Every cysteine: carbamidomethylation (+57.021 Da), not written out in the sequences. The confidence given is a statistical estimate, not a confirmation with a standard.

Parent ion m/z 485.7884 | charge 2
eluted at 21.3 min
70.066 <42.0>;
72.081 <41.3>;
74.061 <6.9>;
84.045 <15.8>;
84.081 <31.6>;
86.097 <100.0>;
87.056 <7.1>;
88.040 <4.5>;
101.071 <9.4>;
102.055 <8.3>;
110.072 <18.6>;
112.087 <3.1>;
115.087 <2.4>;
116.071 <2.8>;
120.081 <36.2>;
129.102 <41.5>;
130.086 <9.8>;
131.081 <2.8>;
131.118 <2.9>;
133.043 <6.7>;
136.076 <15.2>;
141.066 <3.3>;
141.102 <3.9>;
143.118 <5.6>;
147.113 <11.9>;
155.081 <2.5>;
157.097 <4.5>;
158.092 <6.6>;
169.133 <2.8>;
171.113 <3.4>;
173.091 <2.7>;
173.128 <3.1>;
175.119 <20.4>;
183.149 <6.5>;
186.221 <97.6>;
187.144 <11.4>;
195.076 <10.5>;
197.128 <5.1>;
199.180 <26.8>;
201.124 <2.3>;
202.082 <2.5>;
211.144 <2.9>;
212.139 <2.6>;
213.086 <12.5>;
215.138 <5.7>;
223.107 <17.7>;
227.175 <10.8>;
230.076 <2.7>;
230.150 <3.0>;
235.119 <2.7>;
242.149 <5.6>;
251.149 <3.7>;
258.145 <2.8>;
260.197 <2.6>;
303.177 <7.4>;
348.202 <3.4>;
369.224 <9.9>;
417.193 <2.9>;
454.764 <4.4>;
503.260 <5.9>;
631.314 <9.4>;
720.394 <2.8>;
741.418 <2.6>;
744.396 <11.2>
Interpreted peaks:
* 175.119 = y1 +R
* 503.260 = y4 +EQA
* 631.314 = y5 +Q
* 744.396 = y6 +L
* 227.175 = b2 +LL
* 158.092 = y1-17
* 199.180 = a2
* 84.045 = immonium E-18
* 86.097 = immonium L/I
* 101.071 = immonium Q
* 102.055 = immonium E
* 112.087 = immonium R-17
Assignment: LLLQEQAR, probability 0.95
PTMs: none
Chemical formula: C42H75N13O13
Error: +1.6 ppm
Protein: Pleckstrin homology domain-containing family M member 1 (PLEKHM1, Q9Y4G2)
Position in protein: 137-144
Protein's organism: Homo sapiens
Observed mass: 969.562 Da
Residues whose order the peaks leave open: E5-A7

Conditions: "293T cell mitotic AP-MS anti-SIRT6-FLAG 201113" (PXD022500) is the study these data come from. Species of origin: Homo sapiens. Experimental condition: strain: HEK293T; material: cells; treatment: paclitaxel (mitotic arrest); time: mitosis; medium: DMEM with 10% fetal bovine serum; extract: anti-FLAG immunoprecipitation, in-gel digest. The protease used was trypsin. Peptides were fragmented with HCD and the spectra were recorded on Q Exactive HF.